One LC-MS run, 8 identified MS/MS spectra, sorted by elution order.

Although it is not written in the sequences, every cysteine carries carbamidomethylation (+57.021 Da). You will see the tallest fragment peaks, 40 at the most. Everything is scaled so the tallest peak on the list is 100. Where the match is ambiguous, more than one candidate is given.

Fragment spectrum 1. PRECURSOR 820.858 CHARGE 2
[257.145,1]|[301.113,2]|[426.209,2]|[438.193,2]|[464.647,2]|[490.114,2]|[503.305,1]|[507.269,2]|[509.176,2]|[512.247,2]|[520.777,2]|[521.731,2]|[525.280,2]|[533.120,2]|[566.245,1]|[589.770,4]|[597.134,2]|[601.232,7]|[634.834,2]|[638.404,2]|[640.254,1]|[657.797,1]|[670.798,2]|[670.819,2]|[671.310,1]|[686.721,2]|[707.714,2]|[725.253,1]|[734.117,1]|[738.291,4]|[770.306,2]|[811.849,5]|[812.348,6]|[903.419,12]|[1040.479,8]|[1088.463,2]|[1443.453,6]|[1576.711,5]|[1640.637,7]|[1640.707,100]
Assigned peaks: 301.113 is b3, 601.232 is b5, 670.798 is y10(2+), 738.291 is b6, 811.849 is prec-H2O(2+), 812.348 is prec-NH3(2+), 903.419 is y7, 1040.479 is y8, 1640.707 is prec
Candidate: GNEYHHSYEVSYR [90%]
Cleavages seen: 3 of 12
Source protein: Alpha-2-macroglobulin-like (LOC118936592, A0A8C7WD40)
Stretches of unproven order: G1-E3, Y4-H5, S7-R13

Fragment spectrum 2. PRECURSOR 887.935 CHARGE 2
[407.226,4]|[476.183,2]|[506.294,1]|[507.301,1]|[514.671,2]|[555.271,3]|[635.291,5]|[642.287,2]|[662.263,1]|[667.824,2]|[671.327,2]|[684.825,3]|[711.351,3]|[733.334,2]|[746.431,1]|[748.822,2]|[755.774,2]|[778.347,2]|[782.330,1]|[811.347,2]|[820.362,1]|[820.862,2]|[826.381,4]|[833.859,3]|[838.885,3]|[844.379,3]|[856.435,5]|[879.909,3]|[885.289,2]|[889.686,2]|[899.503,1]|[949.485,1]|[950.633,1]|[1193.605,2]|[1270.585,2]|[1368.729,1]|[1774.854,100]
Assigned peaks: 407.226 is y3, 506.294 is y4, 635.291 is b11(2+), 684.825 is b12(2+), 711.351 is b6, 733.334 is b13(2+), 826.381 is b7, 949.485 is y8, 1774.854 is prec
Candidate: VCSVHKDPQM(ox)AVPYK [90%]
Cleavages seen: 5 of 14
Stretches of unproven order: V1-K6, P8-A11, Y14-K15

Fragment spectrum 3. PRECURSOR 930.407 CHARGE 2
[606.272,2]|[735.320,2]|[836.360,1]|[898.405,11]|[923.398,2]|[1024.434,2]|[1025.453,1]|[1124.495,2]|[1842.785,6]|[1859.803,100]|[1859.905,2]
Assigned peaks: 606.272 is b5, 735.320 is b6, 836.360 is b7, 898.405 is prec-CH4SO(2+), 1024.434 is b9, 1859.803 is prec
Candidate: KM(ox)CAVETGMNNNAFEK [90%]
Cleavages seen: 4 of 15
Stretches of unproven order: K1-V5, G8-M9, N10-K16

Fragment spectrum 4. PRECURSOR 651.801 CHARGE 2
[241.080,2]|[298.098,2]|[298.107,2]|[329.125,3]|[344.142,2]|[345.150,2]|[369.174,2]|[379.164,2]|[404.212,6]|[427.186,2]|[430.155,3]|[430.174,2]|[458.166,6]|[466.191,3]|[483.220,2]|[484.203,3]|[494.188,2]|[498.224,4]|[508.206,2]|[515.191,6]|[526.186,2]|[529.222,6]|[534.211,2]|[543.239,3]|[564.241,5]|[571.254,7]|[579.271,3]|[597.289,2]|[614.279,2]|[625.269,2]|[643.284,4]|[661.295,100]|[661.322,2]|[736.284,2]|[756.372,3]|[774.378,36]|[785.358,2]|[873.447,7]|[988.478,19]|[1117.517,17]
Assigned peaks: 329.125 is int PCA, 344.142 is int EDV, 404.212 is y4, 430.155 is b4, 458.166 is int PCAE, 515.191 is int PCAEG, 529.222 is b5, 564.241 is y5, 614.279 is y11-H2O(2+), 643.284 is prec-NH3(2+), 661.295 is y6, 756.372 is y7-H2O, 774.378 is y7, 873.447 is y8, 988.478 is y9, 1117.517 is y10
Candidate: GQEDVLPCAEGK [99%]
Cleavages seen: 7 of 11
Stretches of unproven order: G1-Q2, A9-K12

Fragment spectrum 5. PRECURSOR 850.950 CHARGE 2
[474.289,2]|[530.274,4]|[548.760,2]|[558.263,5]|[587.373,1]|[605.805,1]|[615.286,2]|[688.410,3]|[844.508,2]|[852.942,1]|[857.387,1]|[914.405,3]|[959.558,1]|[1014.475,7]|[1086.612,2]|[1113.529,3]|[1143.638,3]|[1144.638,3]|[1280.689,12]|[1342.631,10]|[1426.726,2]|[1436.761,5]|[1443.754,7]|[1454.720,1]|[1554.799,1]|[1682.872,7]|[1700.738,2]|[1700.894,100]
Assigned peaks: 474.289 is y4, 548.760 is b12-H2O(2+), 558.263 is b5, 587.373 is y5, 615.286 is b6, 844.508 is y8, 857.387 is b9, 914.405 is b10, 1086.612 is y11, 1143.638 is y12, 1144.638 is y12 isotope, 1280.689 is y13, 1342.631 is b14, 1426.726 is y14-NH3, 1443.754 is y14, 1554.799 is b16, 1700.894 is prec
Candidate: SGIYHGGANGVTLDLVK [99%]
Cleavages seen: 10 of 16
Stretches of unproven order: S1-I3, G7-N9, V11-T12, L15-V16

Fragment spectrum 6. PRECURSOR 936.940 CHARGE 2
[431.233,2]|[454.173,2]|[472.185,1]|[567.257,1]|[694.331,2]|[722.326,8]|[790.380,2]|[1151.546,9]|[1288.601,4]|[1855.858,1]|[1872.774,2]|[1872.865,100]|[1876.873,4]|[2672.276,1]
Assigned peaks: 431.233 is y3, 454.173 is b4-H2O, 472.185 is b4, 567.257 is b5-H2O, 694.331 is a6, 722.326 is b6, 790.380 is y6, 1151.546 is y9, 1288.601 is y10, 1872.865 is prec
Candidate: (pyro)-QQMTLHPYTPFDQQR [90%]
Cleavages seen: 5 of 14
Stretches of unproven order: Q1-T4, P7-T9, P10-D12, Q13-R15

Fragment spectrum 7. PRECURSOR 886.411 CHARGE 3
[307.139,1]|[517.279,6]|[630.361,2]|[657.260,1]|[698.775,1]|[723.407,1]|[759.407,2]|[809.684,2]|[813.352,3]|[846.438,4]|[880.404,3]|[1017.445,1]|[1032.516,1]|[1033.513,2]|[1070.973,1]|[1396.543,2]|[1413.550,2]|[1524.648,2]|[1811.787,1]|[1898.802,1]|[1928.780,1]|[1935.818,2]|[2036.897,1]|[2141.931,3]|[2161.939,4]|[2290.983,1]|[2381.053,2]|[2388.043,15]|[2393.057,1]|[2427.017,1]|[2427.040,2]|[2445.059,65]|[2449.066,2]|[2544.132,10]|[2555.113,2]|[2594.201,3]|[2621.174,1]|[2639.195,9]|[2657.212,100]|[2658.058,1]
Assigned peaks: 307.139 is y2, 517.279 is y4, 630.361 is y5, 723.407 is b7, 759.407 is y6, 813.352 is b14(2+), 846.438 is y7, 880.404 is prec-H2O(3+), 1017.445 is y16(2+), 1032.516 is y8, 1033.513 is y8 isotope, 1070.973 is b18(2+), 1524.648 is b13, 1811.787 is b15, 1898.802 is b16, 2161.939 is y17, 2290.983 is y18, 2381.053 is y20-CH4SO, 2388.043 is y19, 2427.040 is y20-H2O, 2445.059 is y20, 2544.132 is y21, 2657.212 is prec
Candidate: LVGPEQVM(ox)CHNDQTWSELPICK [99%]
Cleavages seen: 14 of 21
Source protein: Sushi domain-containing protein (LOC110509015, A0A8C7RRS6)
Stretches of unproven order: M8-Q13, P19-I20, C21-K22

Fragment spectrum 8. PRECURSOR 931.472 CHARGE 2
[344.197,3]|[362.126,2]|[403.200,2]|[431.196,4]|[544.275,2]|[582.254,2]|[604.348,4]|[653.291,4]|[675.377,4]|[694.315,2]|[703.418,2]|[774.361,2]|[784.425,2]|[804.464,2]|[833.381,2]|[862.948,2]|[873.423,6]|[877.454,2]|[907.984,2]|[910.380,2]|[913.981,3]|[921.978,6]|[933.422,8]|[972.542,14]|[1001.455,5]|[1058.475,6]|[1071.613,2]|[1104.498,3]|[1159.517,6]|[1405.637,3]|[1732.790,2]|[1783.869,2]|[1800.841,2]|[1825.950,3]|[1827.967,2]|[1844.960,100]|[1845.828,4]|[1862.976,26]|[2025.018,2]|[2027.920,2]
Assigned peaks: 344.197 is b3, 604.348 is b5, 694.315 is y12-H2O(2+), 703.418 is b6, 804.464 is b7, 873.423 is y15-NH3(2+), 1001.455 is y8, 1058.475 is y9, 1159.517 is y10, 1405.637 is y12
Candidate: VLMLFVTGPVEQDEER [90%]
Cleavages seen: 6 of 15
Stretches of unproven order: V1-M3, P9-R16

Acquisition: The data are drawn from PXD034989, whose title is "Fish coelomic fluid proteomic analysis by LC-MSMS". Digestion enzyme: trypsin. Measurements were performed with timsTOF Pro as the instrument.